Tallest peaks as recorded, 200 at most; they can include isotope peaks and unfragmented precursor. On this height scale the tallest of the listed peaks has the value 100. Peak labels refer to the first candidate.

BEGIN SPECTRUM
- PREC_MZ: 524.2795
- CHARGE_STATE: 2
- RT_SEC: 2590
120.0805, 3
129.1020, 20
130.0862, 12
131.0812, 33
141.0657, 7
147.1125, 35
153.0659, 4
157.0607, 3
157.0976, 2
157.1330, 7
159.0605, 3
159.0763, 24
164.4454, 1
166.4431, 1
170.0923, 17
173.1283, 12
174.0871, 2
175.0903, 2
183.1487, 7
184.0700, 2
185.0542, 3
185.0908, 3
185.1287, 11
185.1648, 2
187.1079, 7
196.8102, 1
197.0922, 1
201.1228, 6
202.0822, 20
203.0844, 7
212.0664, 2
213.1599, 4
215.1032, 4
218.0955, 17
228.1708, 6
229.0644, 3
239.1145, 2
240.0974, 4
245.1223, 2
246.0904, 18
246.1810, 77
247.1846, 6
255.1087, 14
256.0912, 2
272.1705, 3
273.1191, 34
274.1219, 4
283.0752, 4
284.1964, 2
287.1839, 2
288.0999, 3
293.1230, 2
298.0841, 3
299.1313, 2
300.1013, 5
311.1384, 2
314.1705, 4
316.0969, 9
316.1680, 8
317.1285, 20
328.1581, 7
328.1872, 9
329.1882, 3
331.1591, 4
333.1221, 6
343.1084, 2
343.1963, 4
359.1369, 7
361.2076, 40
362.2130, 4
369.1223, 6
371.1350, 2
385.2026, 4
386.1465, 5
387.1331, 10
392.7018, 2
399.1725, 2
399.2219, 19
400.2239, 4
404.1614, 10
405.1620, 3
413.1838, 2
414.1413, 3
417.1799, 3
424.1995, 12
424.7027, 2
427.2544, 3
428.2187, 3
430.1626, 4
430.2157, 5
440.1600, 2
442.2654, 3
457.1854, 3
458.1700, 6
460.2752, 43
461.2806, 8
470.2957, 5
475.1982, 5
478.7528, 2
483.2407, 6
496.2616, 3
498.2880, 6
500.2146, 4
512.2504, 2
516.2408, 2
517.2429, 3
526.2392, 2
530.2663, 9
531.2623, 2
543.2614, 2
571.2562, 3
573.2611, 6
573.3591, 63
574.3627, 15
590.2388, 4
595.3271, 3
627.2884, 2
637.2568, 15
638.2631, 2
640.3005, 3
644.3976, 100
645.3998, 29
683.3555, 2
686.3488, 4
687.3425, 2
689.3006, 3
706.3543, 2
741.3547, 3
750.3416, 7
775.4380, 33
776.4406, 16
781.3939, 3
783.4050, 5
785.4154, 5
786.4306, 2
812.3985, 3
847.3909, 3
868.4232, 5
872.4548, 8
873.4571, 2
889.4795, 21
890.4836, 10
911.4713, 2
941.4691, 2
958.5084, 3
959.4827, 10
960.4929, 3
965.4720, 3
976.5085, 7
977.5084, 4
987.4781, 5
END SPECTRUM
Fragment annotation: y1-H2O 129.1020 | y1-NH3 130.0862 | a2 131.0812 | b2-H2O 141.0657 | y1 147.1125 | AI-CO internal 157.1330 | b2 159.0763 | SN-CO internal 174.0871 | MA-CO internal 175.0903 | SN-H2O internal 184.0700 | AI internal 185.1287 | IV-CO internal 185.1648 | VD-CO internal 187.1079 | SN internal 202.0822 | MA internal 203.0844 | IV internal 213.1599 | VD internal 215.1032 | NM-CO internal 218.0955 | y2-H2O 228.1708 | a3 245.1223 | NM internal 246.0904 | y2 246.1810 | y2 isotope 247.1846 | b3-H2O 255.1087 | b3-NH3 256.0912 | b3 273.1191 | b3 isotope 274.1219 | AIV internal 284.1964 | y5++ 287.1839 | VDV internal 314.1705 | MAI internal 316.1680 | NMA internal 317.1285 | IVD internal 328.1872 | IVD internal isotope 329.1882 | SNM internal 333.1221 | y3-H2O 343.1963 | y3 361.2076 | y3 isotope 362.2130 | b4-H2O 386.1465 | b4-NH3 387.1331 | AIVD internal 399.2219 | AIVD internal isotope 400.2239 | b4 404.1614 | b4 isotope 405.1620 | IVDV internal 427.2544 | y4-H2O 442.2654 | b5-H2O 457.1854 | b5-NH3 458.1700 | y4 460.2752 | y4 isotope 461.2806 | b5 475.1982 | b6-NH3 571.2562 | y5 573.3591 | y5 isotope 574.3627 | y6 644.3976 | y6 isotope 645.3998 | b7 687.3425 | y7 775.4380 | y7 isotope 776.4406 | y8-NH3 872.4548 | y8-NH3 isotope 873.4571 | y8 889.4795 | y8 isotope 890.4836 | y9-H2O 958.5084 | y9-NH3 959.4827 | y9-NH3 isotope 960.4929 | y9 976.5085 | y9 isotope 977.5084
Rank 1: ASNMAIVDVK [99%]
Mods: none
Molecular formula: C44H78N12O15S
Calculated mass: 1046.5430 Da
Backbone bonds with an ion: 9 of 9
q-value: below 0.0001
Precursor neutral mass: 1046.544 Da
Order not shown by the fragments: none

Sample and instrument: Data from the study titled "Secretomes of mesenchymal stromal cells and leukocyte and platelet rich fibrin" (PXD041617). Biological source: Homo sapiens. Conditioned media (48 h supplement-free culture or L-PRF), 3 kDa ultrafiltration, BCA assay, 10 µg protein trypsin digested; 0.5 µg peptides on Ultimate 3000 nano-LC with Orbitrap Exploris 480, label-free quantitation. Experimental condition: material: L-PRF conditioned medium; extract: conditioned medium, 3 kDa ultrafiltration. The peptides come from proteins digested with trypsin. The fragments were produced by HCD.